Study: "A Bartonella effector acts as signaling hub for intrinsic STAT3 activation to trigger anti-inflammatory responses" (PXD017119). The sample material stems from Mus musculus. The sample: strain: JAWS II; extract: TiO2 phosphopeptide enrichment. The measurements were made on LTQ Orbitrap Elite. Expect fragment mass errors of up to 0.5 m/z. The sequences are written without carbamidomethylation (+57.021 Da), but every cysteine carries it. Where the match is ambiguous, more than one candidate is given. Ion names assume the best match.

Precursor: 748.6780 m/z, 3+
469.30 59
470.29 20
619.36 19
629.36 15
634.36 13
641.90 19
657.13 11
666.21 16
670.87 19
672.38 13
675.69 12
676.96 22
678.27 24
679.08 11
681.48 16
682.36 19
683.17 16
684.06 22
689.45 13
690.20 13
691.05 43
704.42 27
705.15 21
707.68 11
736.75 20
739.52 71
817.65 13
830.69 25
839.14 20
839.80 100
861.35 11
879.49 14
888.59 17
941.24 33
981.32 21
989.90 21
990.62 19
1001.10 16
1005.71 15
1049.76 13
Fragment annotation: none made
Ranked matches: unidentified
Measured neutral mass: 2243.012 Da